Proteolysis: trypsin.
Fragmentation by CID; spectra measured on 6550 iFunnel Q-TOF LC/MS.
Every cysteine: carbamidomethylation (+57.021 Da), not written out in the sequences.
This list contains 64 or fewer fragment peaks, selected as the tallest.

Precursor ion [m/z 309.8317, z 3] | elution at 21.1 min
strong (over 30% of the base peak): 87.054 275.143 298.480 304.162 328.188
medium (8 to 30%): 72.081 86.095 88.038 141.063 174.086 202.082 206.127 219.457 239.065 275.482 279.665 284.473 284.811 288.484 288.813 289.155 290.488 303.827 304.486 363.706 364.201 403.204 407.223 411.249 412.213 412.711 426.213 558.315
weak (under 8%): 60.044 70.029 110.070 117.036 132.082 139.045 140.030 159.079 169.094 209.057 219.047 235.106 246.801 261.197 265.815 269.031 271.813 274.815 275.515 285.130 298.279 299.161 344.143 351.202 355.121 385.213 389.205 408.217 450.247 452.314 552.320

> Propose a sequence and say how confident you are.
NSAPFHVR
Estimated probability: 0.99

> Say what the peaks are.
411.249 [y3] | 206.127 [y3 2+] | 558.315 [y4] | 279.665 [y4 2+] | 328.188 [y5 2+] | 363.706 [y6 2+] | 407.223 [y7 2+] | 202.082 [b2] | 87.054 [a1] | 174.086 [a2] | 303.827 [prec-H2O 3+] | 60.044 [S immonium] | 72.081 [V immonium] | 110.070 [H immonium]

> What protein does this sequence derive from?
Ras GTPase-activating protein-binding protein 1 (L484_026432, W9QNW9, Morus notabilis), residues 258 to 265.

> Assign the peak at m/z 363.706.
The ion y6 2+ accounts for m/z 363.706: the last 6 residues (APFHVR), charge 2+.